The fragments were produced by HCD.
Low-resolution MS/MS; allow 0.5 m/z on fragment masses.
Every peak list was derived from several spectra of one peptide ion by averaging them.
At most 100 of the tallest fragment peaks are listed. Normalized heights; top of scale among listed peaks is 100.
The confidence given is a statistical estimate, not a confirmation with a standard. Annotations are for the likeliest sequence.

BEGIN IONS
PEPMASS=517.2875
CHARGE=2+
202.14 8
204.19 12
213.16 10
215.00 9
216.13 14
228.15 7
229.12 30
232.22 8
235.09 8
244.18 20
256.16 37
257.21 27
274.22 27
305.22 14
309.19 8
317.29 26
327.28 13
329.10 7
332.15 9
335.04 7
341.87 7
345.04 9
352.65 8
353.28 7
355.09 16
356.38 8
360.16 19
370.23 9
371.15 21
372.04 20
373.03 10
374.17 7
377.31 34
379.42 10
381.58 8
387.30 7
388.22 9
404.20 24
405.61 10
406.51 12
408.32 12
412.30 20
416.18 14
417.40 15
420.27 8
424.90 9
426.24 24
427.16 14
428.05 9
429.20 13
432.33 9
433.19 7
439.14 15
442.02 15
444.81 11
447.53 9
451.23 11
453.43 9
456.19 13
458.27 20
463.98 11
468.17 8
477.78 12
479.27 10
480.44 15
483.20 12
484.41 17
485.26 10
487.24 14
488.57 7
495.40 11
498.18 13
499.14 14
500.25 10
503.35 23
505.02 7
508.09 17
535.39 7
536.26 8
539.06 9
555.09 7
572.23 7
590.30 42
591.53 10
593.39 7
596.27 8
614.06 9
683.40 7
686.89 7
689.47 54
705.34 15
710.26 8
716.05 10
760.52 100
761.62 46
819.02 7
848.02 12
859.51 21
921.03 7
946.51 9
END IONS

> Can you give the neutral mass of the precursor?
1032.560 Da, from (m/z − 1.00728) × 2.

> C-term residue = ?
Lysine (K)

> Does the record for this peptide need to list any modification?
Nope.

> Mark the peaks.
760.52 (y_7), 689.47 (y_6), 761.62 (y_7 13C), 590.30 (y_5), 256.16 (b_3-H2O), 274.22 (b_3), 317.29 (y_3), 503.35 (y_4), 327.28 (b_4-H2O), 204.19 (y_2), 946.51 (y_9)

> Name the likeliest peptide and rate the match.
{"SSVAVSWIGK": 0.99}

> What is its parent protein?
CDP-diacylglycerol--glycerol-3-phosphate 3-phosphatidyltransferase (pgsA, P0ABF8), residues 119 to 128.

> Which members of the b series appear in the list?
b3.

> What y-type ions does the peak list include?
y2, y3, y4, y5, y6, y7 and y9.

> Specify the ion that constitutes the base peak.
The m/z 760.52 peak is y_7, meaning the last 7 residues (AVSWIGK), charge 1+.